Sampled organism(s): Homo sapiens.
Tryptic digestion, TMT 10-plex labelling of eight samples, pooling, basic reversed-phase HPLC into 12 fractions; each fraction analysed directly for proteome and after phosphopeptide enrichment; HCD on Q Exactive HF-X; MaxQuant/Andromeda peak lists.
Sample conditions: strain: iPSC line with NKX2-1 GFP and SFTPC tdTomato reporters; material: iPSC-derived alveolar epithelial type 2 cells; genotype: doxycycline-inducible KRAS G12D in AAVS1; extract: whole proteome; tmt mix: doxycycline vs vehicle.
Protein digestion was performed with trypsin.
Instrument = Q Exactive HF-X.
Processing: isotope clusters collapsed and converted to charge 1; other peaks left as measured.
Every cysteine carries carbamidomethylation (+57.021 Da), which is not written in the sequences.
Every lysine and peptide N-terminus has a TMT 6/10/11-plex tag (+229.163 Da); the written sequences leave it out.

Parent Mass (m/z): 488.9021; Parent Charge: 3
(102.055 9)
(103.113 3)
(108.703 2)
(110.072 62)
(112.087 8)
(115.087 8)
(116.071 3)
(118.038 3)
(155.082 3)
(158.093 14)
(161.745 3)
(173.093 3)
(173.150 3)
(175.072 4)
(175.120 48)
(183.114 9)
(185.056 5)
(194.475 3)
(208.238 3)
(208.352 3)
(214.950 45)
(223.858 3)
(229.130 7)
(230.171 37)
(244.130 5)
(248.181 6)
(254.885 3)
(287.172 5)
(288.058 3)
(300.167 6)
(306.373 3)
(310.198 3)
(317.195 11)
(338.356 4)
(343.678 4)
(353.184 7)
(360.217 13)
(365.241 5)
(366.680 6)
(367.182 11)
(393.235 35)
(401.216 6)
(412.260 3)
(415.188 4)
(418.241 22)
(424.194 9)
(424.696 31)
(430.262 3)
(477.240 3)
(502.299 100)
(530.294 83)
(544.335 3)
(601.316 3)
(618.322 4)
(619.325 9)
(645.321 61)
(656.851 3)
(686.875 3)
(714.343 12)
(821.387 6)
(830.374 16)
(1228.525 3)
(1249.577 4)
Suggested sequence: YHDSDEATAAR (confidence 99%)
Mods: only the fixed ones | Calculated mass: 1463.6844 Da | Error: +0.1 ppm | Backbone bonds with an ion: 8 of 10 | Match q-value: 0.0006 | Protein: Deoxycytidylate deaminase (DCTD, P32321) | Position in protein: 132-142 | Species: Homo sapiens | Order taken from the database: E6-A7
Ions assigned:
m/z 102.055: immonium E
m/z 110.072: immonium H
m/z 112.087: immonium R-NH3
m/z 155.082: internal AT-H2O
m/z 158.093: y1-NH3
m/z 173.093: internal AT
m/z 175.120: y1
m/z 229.130: y2-NH3
m/z 230.171: tag ion
m/z 244.130: internal ATA
m/z 300.167: y3-NH3
m/z 317.195: y3
m/z 365.241: a1
m/z 366.680: b4²⁺
m/z 367.182: y7²⁺
m/z 393.235: b1
m/z 401.216: y4-NH3
m/z 415.188: b5-H2O²⁺
m/z 418.241: y4
m/z 424.194: b5²⁺
m/z 502.299: a2
m/z 530.294: b2
m/z 618.322: y6
m/z 645.321: b3
m/z 714.343: b4-H2O